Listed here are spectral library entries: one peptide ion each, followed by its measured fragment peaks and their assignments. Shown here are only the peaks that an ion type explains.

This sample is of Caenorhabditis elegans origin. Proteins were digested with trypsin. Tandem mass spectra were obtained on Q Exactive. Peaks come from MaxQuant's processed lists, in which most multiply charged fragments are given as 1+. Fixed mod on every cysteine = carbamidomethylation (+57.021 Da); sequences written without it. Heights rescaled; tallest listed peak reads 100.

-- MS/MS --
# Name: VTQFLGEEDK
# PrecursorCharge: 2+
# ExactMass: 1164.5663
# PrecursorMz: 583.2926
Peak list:
147.113: 20 = y(1), 173.128: 73 = a(2), 183.112: 16 = b(2)-H2O, 201.123: 30 = b(2)
311.170: 26 = b(3)-H2O, 520.224: 10 = y(4), 577.245: 98 = y(5), 690.326: 74 = y(6)
837.395: 100 = y(7), 947.446: 49 = y(8)-H2O, 948.425: 35 = y(8)-NH3, 965.452: 21 = y(8)
Chance of being right: 0.99

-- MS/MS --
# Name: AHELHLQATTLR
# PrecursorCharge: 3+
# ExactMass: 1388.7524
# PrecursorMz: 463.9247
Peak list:
158.092: 9 = y(1)-NH3, 175.119: 89 = y(1), 181.108: 32 = a(2), 186.123: 54 = y(3)-H2O++
209.103: 67 = b(2), 338.144: 27 = b(3), 362.181: 7 = internal HEL-H2O, 380.193: 30 = internal HEL
389.249: 13 = y(3), 440.243: 18 = y(11)+++, 451.232: 12 = b(4), 490.297: 17 = y(4)
560.294: 25 = a(5), 561.335: 100 = y(5), 582.334: 10 = y(10)-H2O++, 588.288: 74 = b(5)
672.366: 24 = y(6)-NH3, 689.392: 97 = y(6), 802.477: 65 = y(7), 829.434: 16 = b(7)
939.537: 47 = y(8)
Chance of being right: 0.99

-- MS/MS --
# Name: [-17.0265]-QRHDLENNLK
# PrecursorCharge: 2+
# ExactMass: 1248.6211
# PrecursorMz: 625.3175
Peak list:
147.112: 8 = y(1), 260.196: 4 = y(2), 268.139: 2 = b(2), 438.703: 4 = b(7)++
486.718: 1 = b(8)-H2O++, 487.211: 2 = b(8)-NH3++, 488.286: 1 = y(4), 520.223: 5 = b(4)
633.315: 2 = b(5), 762.356: 2 = b(6), 848.394: 2 = a(7), 876.394: 6 = b(7)
982.493: 1 = y(8), 990.439: 33 = b(8), 1075.521: 2 = a(9), 1103.511: 2 = b(9)
1249.629: 100 = parent
Chance of being right: 0.99

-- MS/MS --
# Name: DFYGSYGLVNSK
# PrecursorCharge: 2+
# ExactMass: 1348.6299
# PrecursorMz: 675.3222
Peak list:
147.112: 3 = y(1), 193.098: 1 = internal YG-CO, 221.092: 3 = internal YG, 234.145: 8 = y(2)
235.107: 100 = a(2), 263.102: 30 = b(2), 290.113: 6 = internal YGS-H2O, 308.123: 8 = internal YGS
330.175: 2 = y(3)-H2O, 331.161: 9 = y(3)-NH3, 334.175: 3 = internal YGL, 348.188: 39 = y(3)
365.147: 2 = internal GSYG, 426.169: 2 = b(3), 447.255: 17 = y(4), 483.187: 2 = b(4)
560.342: 3 = y(5), 617.360: 29 = y(6), 780.421: 11 = y(7), 867.456: 13 = y(8)
906.469: 3 = y(9)-H2O, 924.476: 53 = y(9), 1087.535: 16 = y(10)
Chance of being right: 0.99